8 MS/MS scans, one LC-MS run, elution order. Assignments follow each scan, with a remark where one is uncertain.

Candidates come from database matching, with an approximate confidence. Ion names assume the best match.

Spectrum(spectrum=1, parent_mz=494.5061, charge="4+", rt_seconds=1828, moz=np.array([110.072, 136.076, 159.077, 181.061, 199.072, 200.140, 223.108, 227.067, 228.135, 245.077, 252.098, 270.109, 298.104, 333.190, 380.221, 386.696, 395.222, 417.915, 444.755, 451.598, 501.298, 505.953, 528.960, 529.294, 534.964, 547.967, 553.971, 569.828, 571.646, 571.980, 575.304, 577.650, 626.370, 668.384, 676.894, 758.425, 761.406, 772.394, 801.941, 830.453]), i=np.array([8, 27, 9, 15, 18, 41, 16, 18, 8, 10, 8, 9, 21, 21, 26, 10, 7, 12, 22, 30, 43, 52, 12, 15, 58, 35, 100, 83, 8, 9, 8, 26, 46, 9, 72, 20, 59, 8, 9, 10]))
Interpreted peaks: 333.190: y3 | 395.222: y7(2+) | 444.755: y8(2+) | 501.298: y9(2+) | 569.828: y10(2+) | 380.221: y10(3+) | 626.370: y11(2+) | 417.915: y11(3+) | 676.894: y12(2+) | 451.598: y12(3+) | 758.425: y13(2+) | 505.953: y13(3+) | 801.941: y14(2+) | 534.964: y14(3+) | 830.453: y15(2+) | 553.971: y15(3+) | 577.650: y16(3+) | 245.077: b2 | 668.384: y12-17(2+) | 227.067: b2-18 | 298.104: b3-18 | 159.077: internal GT | 110.072: imm. H | 136.076: imm. Y
Hits:
1) EDAGSYTLHIVKRGDGTR: confident, 99%

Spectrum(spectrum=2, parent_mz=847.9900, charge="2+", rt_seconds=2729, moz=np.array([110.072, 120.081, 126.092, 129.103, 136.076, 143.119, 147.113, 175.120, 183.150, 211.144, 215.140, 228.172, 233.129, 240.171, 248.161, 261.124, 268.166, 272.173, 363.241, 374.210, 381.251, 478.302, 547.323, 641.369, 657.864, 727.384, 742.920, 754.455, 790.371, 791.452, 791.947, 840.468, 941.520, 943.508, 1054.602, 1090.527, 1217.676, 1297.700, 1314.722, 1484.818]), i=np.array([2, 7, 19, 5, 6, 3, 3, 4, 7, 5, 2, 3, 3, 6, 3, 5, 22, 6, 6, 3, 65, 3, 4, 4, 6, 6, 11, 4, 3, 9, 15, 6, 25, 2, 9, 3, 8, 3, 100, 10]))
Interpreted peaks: 175.120: y1 | 272.173: y2 | 727.384: y6 | 840.468: y7 | 941.520: y8 | 1054.602: y9 | 1217.676: y10 | 1314.722: y11 | 657.864: y11(2+) | 1484.818: y12 | 742.920: y12(2+) | 791.452: y13(2+) | 211.144: b2 | 381.251: b3 | 478.302: b4 | 641.369: b5 | 754.455: b6 | 1297.700: y11-17 | 363.241: b3-18 | 183.150: a2 | 215.140: internal IT | 233.129: internal PY-28 | 240.171: internal PK(ac)-28 | 261.124: internal PY | 268.166: internal PK(ac) | 374.210: internal PYI | 126.092: imm. K(ac)-17 | 136.076: imm. Y | 143.119: imm. K(ac) | 791.947: y13(2+) M+1
Hits:
1) LPK(ac)PYITINNLNPR: probable, 85%
2) (ac)-LPKPYITINNLNPR: unlikely, 10%
The doubt is over which residue is modified.

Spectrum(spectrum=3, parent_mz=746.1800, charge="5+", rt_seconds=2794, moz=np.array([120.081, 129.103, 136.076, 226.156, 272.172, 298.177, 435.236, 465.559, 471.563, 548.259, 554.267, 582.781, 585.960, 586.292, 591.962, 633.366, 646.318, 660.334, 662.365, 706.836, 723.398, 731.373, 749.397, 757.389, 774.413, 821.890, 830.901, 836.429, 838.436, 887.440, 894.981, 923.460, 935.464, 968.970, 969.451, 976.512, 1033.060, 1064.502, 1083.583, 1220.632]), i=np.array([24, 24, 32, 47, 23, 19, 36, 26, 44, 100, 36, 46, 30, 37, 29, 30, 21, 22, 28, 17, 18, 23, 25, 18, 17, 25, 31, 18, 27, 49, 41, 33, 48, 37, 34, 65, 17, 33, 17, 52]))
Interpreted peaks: 272.172: y2 | 435.236: y3 | 662.365: y5 | 749.397: y6 | 836.429: y7 | 923.460: y8 | 1220.632: y11 | 723.398: y13(2+) | 838.436: y15(2+) | 894.981: y16(2+) | 976.512: y17(2+) | 1033.060: y18(2+) | 1083.583: y19(2+) | 226.156: internal PK | 298.177: internal PSI | 120.081: imm. F | 136.076: imm. Y
Hits:
1) (ac)-RGDGTRGETGHFTFTLYLETPKPSISSSNLYPR: probable, 90%

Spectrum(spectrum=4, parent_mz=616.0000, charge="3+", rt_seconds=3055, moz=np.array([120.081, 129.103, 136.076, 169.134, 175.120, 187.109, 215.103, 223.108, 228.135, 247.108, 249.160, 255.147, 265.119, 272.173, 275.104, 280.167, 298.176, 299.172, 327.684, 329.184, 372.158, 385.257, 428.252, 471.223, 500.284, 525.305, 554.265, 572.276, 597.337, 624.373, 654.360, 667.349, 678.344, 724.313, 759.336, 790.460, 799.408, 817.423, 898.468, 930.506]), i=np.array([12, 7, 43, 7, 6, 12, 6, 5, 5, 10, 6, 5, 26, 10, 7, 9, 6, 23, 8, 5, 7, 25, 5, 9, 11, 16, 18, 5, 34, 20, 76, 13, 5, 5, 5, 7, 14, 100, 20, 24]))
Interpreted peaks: 175.120: y1 | 272.173: y2 | 385.257: y3 | 500.284: y4 | 597.337: y5 | 299.172: y5(2+) | 654.360: y6 | 327.684: y6(2+) | 930.506: y8 | 255.147: y2-17 | 275.104: b2-18 | 372.158: b3-18 | 471.223: b4-18 | 572.276: b5-18 | 799.408: b7-18 | 898.468: b8-18 | 265.119: a2 | 228.135: internal LN | 280.167: internal PVT-18 | 298.176: internal PVT | 329.184: internal TLN | 428.252: internal VTLN | 525.305: internal PVTLN | 624.373: internal PVTLNV | 136.076: imm. Y
Hits:
1) (ac)-SYPVTLNVLYGPDLPR: confident, 99%

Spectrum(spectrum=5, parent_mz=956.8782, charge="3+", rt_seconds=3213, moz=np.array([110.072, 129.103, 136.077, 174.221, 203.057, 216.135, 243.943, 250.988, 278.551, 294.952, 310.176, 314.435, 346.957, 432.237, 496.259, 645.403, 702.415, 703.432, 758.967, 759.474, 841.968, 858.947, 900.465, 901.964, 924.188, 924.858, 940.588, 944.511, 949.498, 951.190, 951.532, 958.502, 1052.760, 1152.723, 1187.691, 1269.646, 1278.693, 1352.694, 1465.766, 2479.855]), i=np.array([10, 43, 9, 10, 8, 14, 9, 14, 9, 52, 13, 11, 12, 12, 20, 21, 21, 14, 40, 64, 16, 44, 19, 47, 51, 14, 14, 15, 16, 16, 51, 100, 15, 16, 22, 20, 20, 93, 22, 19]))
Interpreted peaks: 310.176: y2 | 496.259: y3 | 900.465: y7 | 1352.694: y11 | 1465.766: y12 | 858.947: y14(2+) | 940.588: b9 | 1152.723: b11 | 645.403: b12(2+) | 702.415: b13(2+) | 758.967: b14(2+) | 129.103: y1-18 | 951.190: precursor-17(3+) | 110.072: imm. H | 136.077: imm. Y | 759.474: b14(2+) M+1 | 951.532: precursor-17(3+) M+1
Hits:
1) VSKGKDVLLLVHNLPQNLAGYIWYK: probable, 90%

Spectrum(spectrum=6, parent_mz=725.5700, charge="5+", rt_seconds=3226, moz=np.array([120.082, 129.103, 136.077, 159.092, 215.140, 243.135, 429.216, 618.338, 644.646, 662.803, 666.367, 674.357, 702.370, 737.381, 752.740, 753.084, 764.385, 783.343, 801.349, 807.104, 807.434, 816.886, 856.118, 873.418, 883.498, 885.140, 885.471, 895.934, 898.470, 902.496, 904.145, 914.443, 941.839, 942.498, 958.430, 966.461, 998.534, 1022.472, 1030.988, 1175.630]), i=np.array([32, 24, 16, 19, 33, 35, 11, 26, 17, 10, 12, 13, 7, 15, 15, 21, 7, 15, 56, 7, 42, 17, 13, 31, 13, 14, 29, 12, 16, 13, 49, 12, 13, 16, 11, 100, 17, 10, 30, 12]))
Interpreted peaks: 883.498: y7 | 998.534: y16(2+) | 752.740: y18(3+) | 807.104: y19(3+) | 856.118: y20(3+) | 885.140: y21(3+) | 904.145: y22(3+) | 941.839: y23(3+) | 801.349: b7 | 914.443: b8 | 129.103: y1-18 | 783.343: b7-18 | 120.082: imm. F | 136.077: imm. Y | 885.471: y21(3+) M+1
Hits:
1) SQEHFTALGSFYFLHESLKNIYQFDFKAKK: probable, 90%

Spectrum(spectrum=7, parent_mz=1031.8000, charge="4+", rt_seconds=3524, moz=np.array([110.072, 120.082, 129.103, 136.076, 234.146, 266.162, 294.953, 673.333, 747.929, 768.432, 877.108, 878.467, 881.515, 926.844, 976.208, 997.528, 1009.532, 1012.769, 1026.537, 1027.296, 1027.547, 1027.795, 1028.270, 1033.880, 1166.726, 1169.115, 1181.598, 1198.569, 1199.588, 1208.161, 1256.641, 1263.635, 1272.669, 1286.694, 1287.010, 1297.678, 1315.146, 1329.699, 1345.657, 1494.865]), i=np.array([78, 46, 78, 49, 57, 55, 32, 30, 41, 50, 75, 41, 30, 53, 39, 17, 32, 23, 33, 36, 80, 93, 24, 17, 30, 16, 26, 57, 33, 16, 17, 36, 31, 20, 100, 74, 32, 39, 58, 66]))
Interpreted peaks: 234.146: y2 | 1026.537: y8 | 1198.569: y10 | 1345.657: y11 | 673.333: y11(2+) | 1315.146: y21(2+) | 877.108: y21(3+) | 1286.694: y32(3+) | 266.162: b2 | 1494.865: b13 | 747.929: b13(2+) | 926.844: b23(3+) | 129.103: y1-18 | 1027.296: precursor-17(4+) | 110.072: imm. H | 120.082: imm. F | 136.076: imm. Y | 1027.547: precursor-17(4+) M+1 | 1027.795: precursor-17(4+) M+2
Hits:
1) HKALGYVLDRIIDQRFEKVSYFVFGDFNFRLDSK picked at isotope +1: possible, 60%
2) other: possible, 40%

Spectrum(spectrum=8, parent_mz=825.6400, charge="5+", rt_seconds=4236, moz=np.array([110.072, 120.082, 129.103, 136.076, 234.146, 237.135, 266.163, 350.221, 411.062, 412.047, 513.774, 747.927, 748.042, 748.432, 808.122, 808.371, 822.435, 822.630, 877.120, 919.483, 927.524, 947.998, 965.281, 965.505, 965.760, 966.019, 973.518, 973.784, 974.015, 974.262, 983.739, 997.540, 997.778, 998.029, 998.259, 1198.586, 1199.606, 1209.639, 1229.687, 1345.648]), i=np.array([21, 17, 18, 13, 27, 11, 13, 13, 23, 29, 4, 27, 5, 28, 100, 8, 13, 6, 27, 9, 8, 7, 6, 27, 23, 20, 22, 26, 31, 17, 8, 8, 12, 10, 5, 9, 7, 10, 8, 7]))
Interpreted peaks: 234.146: y2 | 513.774: y8(2+) | 1198.586: y10 | 1345.648: y11 | 877.120: y21(3+) | 266.163: b2 | 997.540: b9 | 747.927: b13(2+) | 129.103: y1-18 | 110.072: imm. H | 120.082: imm. F | 136.076: imm. Y | 748.432: b13(2+) M+1
Hits:
1) HKALGYVLDRIIDQRFEKVSYFVFGDFNFRLDSK picked at isotope +1: possible, 60%
2) other: possible, 40%

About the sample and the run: The sample originates from Homo sapiens. Digestion was done with trypsin. Fragmentation method: HCD.